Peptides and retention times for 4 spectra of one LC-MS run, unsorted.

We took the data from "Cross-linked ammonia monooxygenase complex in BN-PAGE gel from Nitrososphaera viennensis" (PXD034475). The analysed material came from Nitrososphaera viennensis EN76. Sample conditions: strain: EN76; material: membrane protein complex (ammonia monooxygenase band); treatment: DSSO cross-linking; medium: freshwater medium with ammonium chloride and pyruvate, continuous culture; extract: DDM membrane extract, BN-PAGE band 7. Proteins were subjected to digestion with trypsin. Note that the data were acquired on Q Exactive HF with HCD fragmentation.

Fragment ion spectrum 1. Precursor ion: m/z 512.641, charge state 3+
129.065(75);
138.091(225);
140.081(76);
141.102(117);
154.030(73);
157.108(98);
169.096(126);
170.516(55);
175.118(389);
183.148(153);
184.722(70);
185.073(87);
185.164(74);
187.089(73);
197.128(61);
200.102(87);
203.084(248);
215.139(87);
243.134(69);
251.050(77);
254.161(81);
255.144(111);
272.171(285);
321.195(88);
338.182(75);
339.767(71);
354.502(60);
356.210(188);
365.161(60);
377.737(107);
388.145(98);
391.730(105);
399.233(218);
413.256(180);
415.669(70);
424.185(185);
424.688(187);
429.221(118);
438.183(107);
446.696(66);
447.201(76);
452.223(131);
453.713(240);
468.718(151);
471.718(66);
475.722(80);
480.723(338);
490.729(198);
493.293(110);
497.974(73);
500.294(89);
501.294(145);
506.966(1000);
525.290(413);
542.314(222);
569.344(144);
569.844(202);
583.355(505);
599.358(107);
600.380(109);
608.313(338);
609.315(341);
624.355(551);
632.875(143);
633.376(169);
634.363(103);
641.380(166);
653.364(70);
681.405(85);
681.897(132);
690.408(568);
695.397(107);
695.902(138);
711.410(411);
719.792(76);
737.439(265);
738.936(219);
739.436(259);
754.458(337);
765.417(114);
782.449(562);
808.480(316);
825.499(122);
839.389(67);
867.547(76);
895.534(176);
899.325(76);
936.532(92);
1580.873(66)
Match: RLEIAQALVNRPR 0.99
Peak labels:
y1-18	157.11
y1	175.12
int. AQ	200.10
int. LE-28	215.14
int. LE	243.13
y2-18	254.16
y2-17	255.14
y2	272.17
y5(2+)	321.20
b6(2+)	356.21
y6(2+)	377.74
b7(2+)	391.73
b3	399.23
y7(2+)	413.26
p-17(3+)	506.97
y4-17	525.29
y4	542.31
y10(2+)	569.34
y10(2+) 13C	569.84
b5	583.36
y5-17	624.36
b11(2+)	632.88
b11(2+) 13C	633.38
y5	641.38
b12(2+)	681.41
y12-17(2+)	681.90
y12(2+)	690.41
b6	711.41
y6-17	737.44
a7	754.46
b7-17	765.42
b7	782.45
y7-17	808.48
y7	825.50
b8	895.53
y8-17	936.53
tR = 42.6 min

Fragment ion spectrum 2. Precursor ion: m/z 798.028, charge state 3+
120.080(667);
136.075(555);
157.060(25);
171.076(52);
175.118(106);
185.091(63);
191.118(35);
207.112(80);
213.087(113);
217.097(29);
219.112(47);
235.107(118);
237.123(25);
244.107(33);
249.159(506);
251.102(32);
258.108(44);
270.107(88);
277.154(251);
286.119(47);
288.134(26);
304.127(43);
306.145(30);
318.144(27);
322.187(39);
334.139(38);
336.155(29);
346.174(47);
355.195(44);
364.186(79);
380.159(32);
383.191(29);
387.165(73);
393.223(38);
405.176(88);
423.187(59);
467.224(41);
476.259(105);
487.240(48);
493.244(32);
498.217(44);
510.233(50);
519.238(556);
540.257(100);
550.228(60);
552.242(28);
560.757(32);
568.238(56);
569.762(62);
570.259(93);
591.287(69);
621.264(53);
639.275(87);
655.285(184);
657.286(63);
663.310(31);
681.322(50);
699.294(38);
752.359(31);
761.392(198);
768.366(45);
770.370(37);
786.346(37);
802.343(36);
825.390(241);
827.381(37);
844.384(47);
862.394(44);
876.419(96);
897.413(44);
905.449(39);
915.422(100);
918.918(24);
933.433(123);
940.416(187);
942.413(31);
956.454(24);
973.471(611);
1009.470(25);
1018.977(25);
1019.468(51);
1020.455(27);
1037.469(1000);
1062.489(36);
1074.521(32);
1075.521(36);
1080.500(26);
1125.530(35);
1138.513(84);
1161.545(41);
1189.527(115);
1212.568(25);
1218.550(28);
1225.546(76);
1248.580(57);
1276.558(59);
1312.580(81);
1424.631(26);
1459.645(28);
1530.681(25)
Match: IYSFSTYAFSSTPDGIDM(+15.99)AFR 0.99
Peak labels:
immonium F	120.08
immonium Y	136.08
y1	175.12
int. PD-28	185.09
int. AF-28	191.12
int. SF-28	207.11
int. PD	213.09
int. SF-18	217.10
int. AF	219.11
int. SF	235.11
a2	249.16
int. YS	251.10
int. PDG	270.11
b2	277.15
int. AFS-18	288.13
int. AFS	306.15
int. FST-18	318.14
y2	322.19
int. FST	336.16
b3-18	346.17
b3	364.19
int. PDGI	383.19
y3	393.22
int. SFST	423.19
y4-64	476.26
y9-64(2+)	487.24
b4-18	493.24
int. PDGID	498.22
y9-18(2+)	510.23
y9(2+)	519.24
y4	540.26
y10-18(2+)	560.76
y10(2+)	569.76
y5-64	591.29
y5	655.29
b6-18	681.32
y7-64	761.39
y6	768.37
y7	825.39
b7-18	844.38
b7	862.39
y8-64	876.42
b8-18	915.42
b8	933.43
y8	940.42
y9-64	973.47
y9	1037.47
b9-18	1062.49
y10-64	1074.52
y10-64 13C	1075.52
b9	1080.50
y10	1138.51
y11-64	1161.55
y11	1225.55
y12-64	1248.58
y12	1312.58
y13	1459.65
y14	1530.68
tR = 97.4 min

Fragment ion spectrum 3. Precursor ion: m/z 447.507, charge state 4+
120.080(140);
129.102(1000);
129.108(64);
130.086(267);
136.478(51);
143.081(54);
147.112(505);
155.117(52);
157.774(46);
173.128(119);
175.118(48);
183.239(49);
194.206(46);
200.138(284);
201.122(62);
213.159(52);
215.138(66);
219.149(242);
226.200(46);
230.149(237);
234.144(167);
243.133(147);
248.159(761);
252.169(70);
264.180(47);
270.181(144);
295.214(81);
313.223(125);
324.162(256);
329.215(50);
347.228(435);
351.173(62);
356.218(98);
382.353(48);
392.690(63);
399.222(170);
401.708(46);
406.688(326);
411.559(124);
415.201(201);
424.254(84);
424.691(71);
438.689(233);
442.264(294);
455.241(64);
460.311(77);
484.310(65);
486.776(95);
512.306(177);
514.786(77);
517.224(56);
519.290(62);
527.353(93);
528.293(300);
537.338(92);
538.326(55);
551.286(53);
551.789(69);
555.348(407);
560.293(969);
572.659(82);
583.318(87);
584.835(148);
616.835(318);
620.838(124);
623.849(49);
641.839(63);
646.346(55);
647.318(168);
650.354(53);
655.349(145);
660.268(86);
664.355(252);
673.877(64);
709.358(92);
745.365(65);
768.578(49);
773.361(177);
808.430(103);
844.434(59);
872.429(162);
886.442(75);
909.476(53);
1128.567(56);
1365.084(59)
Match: AKLELIM(+15.99)RPDGSIVTK 0.99
Peak labels:
y1-18	129.10
y1-17	130.09
y1	147.11
int. SI-28	173.13
b2	200.14
int. SI	201.12
int. IV	213.16
int. LE-28	215.14
y2-18	230.15
int. LE	243.13
y2	248.16
b3-18	295.21
b3	313.22
y3-18	329.22
y3	347.23
int. LEL	356.22
y11(3+)	411.56
b4-18	424.25
b4	442.26
y4	460.31
int. KLEL	484.31
y9(2+)	486.78
a5	527.35
y10-64(2+)	528.29
b5-18	537.34
b5-17	538.33
y10-18(2+)	551.29
y10-18(2+) 13C	551.79
b5	555.35
y10(2+)	560.29
y15(3+)	572.66
b10-18(2+)	583.32
y11-64(2+)	584.84
y11(2+)	616.84
b11(2+)	620.84
b12-18(2+)	655.35
b12(2+)	664.36
tR = 45.4 min

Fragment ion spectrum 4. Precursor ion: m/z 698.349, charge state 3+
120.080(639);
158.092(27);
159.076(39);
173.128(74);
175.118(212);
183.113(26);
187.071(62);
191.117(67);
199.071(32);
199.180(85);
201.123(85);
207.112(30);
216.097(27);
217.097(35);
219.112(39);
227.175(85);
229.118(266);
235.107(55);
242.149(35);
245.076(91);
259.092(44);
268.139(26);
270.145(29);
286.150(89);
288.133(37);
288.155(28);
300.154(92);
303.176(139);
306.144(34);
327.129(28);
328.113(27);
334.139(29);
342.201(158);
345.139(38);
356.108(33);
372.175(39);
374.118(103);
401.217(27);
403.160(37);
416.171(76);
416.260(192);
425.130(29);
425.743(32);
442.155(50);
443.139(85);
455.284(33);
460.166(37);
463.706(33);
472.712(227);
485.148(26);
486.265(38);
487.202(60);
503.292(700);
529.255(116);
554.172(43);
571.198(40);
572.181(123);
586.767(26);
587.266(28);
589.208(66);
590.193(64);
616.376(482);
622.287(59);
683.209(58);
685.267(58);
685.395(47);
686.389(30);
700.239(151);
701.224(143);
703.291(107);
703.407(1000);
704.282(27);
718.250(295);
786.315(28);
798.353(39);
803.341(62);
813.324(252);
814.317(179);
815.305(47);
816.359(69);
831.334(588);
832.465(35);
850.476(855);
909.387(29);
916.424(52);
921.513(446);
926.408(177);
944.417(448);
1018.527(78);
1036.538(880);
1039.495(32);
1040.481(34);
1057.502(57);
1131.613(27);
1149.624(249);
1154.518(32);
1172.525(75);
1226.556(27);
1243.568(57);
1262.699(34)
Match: QSEDEELLIDAFSLSLQR 0.99
Peak labels:
immonium F	120.08
y1-17	158.09
int. DA-28	159.08
int. SL-28	173.13
y1	175.12
int. SL-18	183.11
int. DA	187.07
int. AF-28	191.12
b2-17	199.07
int. LL-28	199.18
int. SL	201.12
int. FS-28	207.11
b2	216.10
int. FS-18	217.10
int. AF	219.11
int. LL	227.18
int. ID	229.12
int. FS	235.11
int. LQ	242.15
int. ED	245.08
int. EE	259.09
int. SLS-18	270.15
y2-17	286.15
int. AFS-18	288.13
int. SLS	288.16
int. IDA	300.15
y2	303.18
int. AFS	306.14
b3-18	327.13
b3-17	328.11
int. DAF	334.14
int. LID	342.20
b3	345.14
int. EDE-18	356.11
int. EEL	372.18
int. EDE	374.12
y3	416.26
y7(2+)	425.74
b4-18	442.16
b4-17	443.14
int. LLID	455.28
b4	460.17
y4-17	486.27
int. DEEL	487.20
y4	503.29
b5-18	571.20
b5-17	572.18
b5	589.21
y5	616.38
y6-18	685.40
b6-18	700.24
b6-17	701.22
y6	703.41
b6	718.25
a7	803.34
b7-18	813.32
b7	831.33
y7-18	832.47
y7	850.48
a8	916.42
y8	921.51
b8-18	926.41
b8	944.42
y9-18	1018.53
y9	1036.54
b9-18	1039.50
b9-17	1040.48
b9	1057.50
y10-18	1131.61
y10	1149.62
b10-18	1154.52
b10	1172.53
b11	1243.57
y11	1262.70
tR = 115.8 min